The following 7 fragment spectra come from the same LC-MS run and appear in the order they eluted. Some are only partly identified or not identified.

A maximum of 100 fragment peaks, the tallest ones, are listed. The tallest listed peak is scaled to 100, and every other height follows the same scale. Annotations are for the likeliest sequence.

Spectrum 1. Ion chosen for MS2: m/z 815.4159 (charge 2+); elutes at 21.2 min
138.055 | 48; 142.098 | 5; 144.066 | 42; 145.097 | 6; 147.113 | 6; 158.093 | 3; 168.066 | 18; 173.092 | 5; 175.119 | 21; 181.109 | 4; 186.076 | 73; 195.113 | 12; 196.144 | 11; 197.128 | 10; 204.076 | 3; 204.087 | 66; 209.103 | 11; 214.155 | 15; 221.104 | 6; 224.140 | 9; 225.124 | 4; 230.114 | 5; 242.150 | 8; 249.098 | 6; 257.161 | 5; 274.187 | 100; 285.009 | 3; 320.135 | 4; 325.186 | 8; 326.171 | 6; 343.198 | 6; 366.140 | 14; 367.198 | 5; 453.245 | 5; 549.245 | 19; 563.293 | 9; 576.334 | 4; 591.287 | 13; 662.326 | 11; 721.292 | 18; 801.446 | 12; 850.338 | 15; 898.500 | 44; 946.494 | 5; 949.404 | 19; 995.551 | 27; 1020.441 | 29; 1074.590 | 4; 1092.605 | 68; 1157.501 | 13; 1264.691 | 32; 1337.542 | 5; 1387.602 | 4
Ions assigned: 138.055 is oxonium HexNAc fragment, 144.066 is oxonium HexNAc fragment, 145.097 is a2, 147.113 is y1, 168.066 is oxonium HexNAc-2H2O, 173.092 is b2, 186.076 is oxonium HexNAc-H2O, 195.113 is int(PP), 204.087 is oxonium HexNAc, 230.114 is int(QT), 242.150 is a3, 325.186 is int(QTI-H2O), 343.198 is int(QTI), 366.140 is oxonium HexHexNAc, 367.198 is b4, 576.334 is y5, 801.446 is y8, 898.500 is y9, 995.551 is y10, 1074.590 is y11-H2O, 1092.605 is y11, 1264.691 is Y0
Top candidate: TAPPPPGASQTIK plus O-linked sugar of composition HexNAc1Hex1 (+365.132 Da), site not determined [highly likely]
Measured neutral mass: 1628.817 Da

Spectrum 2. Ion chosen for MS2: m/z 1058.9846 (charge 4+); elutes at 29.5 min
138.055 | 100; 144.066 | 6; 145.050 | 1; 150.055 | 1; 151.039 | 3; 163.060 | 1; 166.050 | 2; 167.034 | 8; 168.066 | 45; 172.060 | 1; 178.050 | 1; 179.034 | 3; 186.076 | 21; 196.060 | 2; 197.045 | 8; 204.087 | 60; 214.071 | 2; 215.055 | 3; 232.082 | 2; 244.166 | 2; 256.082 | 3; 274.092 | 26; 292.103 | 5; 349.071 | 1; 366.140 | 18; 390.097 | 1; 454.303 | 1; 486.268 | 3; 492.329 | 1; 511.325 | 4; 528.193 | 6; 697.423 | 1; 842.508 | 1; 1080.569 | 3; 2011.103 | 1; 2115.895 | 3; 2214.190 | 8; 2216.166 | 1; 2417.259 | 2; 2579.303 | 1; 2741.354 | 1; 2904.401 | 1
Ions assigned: 138.055 is oxonium HexNAc fragment, 144.066 is oxonium HexNAc fragment, 168.066 is oxonium HexNAc-2H2O, 186.076 is oxonium HexNAc-H2O, 204.087 is oxonium HexNAc, 244.166 is y2, 274.092 is oxonium NeuAc-H2O, 292.103 is oxonium NeuAc, 366.140 is oxonium HexHexNAc, 454.303 is y4, 486.268 is b8²⁺, 492.329 is b4, 511.325 is y5, 528.193 is oxonium Hex2HexNAc, 697.423 is y7, 2011.103 is Y0, 2214.190 is Y1, 2417.259 is Y2, 2579.303 is Y3, 2741.354 is Y4
Top candidate: KLHINHNNLTESVGPLPK, glycosylated (about 2222 Da of glycan, composition uncertain) [highly likely]
Measured neutral mass: 4231.909 Da

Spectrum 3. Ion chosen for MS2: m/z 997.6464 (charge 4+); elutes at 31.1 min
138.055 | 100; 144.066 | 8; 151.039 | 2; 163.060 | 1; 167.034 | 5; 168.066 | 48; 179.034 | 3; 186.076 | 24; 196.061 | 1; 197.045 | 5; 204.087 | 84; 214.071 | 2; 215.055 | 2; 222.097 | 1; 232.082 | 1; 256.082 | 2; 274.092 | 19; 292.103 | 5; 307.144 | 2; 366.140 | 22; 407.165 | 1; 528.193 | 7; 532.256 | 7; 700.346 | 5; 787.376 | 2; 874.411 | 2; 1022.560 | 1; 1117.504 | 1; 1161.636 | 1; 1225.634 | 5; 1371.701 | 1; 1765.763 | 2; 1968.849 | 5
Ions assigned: 138.055 is oxonium HexNAc fragment, 144.066 is oxonium HexNAc fragment, 168.066 is oxonium HexNAc-2H2O, 186.076 is oxonium HexNAc-H2O, 204.087 is oxonium HexNAc, 274.092 is oxonium NeuAc-H2O, 292.103 is oxonium NeuAc, 307.144 is y2, 366.140 is oxonium HexHexNAc, 528.193 is oxonium Hex2HexNAc, 532.256 is y4, 700.346 is y6, 787.376 is y7, 874.411 is y8, 1117.504 is y10, 1765.763 is Y0, 1968.849 is Y1
Top candidate: LSC(cam)NSSGWSSPAPQC(cam)K carrying about 2222 Da of N-glycan of unsettled composition [highly likely]
Measured neutral mass: 3986.556 Da

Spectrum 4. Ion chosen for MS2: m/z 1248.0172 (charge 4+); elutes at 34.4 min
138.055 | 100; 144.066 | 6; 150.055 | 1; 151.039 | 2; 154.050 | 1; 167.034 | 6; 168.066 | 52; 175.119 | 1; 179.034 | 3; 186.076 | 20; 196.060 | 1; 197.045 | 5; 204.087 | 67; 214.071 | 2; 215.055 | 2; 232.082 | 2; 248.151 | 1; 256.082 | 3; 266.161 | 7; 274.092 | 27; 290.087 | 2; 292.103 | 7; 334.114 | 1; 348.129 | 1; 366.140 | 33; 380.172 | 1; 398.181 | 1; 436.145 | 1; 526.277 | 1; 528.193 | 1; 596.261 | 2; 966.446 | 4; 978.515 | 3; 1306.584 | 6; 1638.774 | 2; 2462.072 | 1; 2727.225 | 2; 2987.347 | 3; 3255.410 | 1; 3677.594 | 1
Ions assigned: none
Top candidate: unidentified
Measured neutral mass: 4988.040 Da

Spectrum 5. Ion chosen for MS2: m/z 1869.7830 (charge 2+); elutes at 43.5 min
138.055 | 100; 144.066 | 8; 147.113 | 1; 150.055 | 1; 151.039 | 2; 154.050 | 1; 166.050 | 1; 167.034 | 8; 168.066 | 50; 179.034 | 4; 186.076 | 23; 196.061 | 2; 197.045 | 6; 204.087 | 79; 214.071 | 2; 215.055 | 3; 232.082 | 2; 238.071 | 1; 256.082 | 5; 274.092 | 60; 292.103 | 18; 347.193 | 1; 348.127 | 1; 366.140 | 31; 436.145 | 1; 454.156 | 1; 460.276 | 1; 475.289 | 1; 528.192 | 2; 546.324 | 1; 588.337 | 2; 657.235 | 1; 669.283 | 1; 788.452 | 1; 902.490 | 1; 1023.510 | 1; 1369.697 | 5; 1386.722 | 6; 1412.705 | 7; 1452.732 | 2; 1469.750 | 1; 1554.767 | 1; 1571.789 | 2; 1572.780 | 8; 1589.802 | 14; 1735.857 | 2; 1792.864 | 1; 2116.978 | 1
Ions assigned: 138.055 is oxonium HexNAc fragment, 144.066 is oxonium HexNAc fragment, 147.113 is y1, 168.066 is oxonium HexNAc-2H2O, 186.076 is oxonium HexNAc-H2O, 204.087 is oxonium HexNAc, 274.092 is oxonium NeuAc-H2O, 292.103 is oxonium NeuAc, 347.193 is y3, 366.140 is oxonium HexHexNAc, 460.276 is y4, 528.192 is oxonium Hex2HexNAc, 588.337 is y5, 657.235 is oxonium HexHexNAcNeuAc, 669.283 is b6-NH3, 788.452 is y7, 902.490 is y8, 1023.510 is b9-NH3, 1386.722 is Y0, 1589.802 is Y1, 1735.857 is Y1+Fuc, 2116.978 is Y4
Top candidate: QELN(HexNAc4Hex5Fuc1NeuAc2)NSLQLAEK as its M+1 isotope [highly likely]
Modified residues: an N-glycan of composition HexNAc4Hex5Fuc1NeuAc2 on N4
Formula: C148H245N23O87
Monoisotopic mass: 3736.5454 Da
Cleavages seen: 6 of 11
Measured neutral mass: 3737.551 Da (M+1 peak)
Residues the ladder does not order: Q1-N4, S6-L7, A10-E11

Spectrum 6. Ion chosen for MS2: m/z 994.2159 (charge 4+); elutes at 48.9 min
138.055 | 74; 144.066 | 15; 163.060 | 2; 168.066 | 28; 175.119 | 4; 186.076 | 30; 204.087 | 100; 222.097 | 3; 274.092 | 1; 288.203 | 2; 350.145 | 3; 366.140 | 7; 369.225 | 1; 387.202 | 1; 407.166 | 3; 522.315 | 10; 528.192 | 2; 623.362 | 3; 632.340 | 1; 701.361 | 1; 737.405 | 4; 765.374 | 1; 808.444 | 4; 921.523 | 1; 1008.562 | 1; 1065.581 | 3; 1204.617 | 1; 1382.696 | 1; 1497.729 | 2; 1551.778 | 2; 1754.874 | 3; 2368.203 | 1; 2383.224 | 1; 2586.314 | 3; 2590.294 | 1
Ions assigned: 138.055 is oxonium HexNAc fragment, 144.066 is oxonium HexNAc fragment, 168.066 is oxonium HexNAc-2H2O, 175.119 is y1, 186.076 is oxonium HexNAc-H2O, 204.087 is oxonium HexNAc, 288.203 is y2, 366.140 is oxonium HexHexNAc, 522.315 is y4, 528.192 is oxonium Hex2HexNAc, 623.362 is y5, 632.340 is b6, 701.361 is b7-H2O, 737.405 is y6, 808.444 is y7, 921.523 is y8, 1008.562 is y9, 1065.581 is y10, 1204.617 is b12, 1551.778 is y15, 2383.224 is Y0, 2586.314 is Y1
Top candidate: LGLSFNSISAVDNGSLANTPHLR, glycosylated (about 1591 Da of glycan, composition uncertain) [highly likely]
Measured neutral mass: 3972.834 Da

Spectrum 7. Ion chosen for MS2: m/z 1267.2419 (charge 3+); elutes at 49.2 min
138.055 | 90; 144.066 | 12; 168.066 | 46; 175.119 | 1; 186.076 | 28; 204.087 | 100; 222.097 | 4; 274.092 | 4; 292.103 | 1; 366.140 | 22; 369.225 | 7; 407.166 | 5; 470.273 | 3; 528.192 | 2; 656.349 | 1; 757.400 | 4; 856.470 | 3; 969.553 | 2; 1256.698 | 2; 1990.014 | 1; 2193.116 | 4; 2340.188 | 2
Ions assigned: 138.055 is oxonium HexNAc fragment, 144.066 is oxonium HexNAc fragment, 168.066 is oxonium HexNAc-2H2O, 175.119 is y1, 186.076 is oxonium HexNAc-H2O, 204.087 is oxonium HexNAc, 366.140 is oxonium HexHexNAc, 369.225 is y3, 470.273 is y4, 528.192 is oxonium Hex2HexNAc, 656.349 is y5, 757.400 is y6, 856.470 is y7, 969.553 is y8, 1256.698 is y11, 1990.014 is Y0, 2193.116 is Y1
Top candidate: FINETESTVIVTWTPPR carrying about 1810 Da of N-glycan of unsettled composition [highly likely]
Measured neutral mass: 3798.704 Da

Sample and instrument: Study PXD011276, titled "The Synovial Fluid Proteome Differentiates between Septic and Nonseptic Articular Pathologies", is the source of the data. The origin of the sample is Equus caballus. Conditions of this sample: material: synovial fluid; health: healthy; collection: post mortem, abattoir; extract: ProteoMiner low-abundance protein enrichment, on-bead tryptic digest. The peptides result from digestion with trypsin. The peptides were measured on Q Exactive.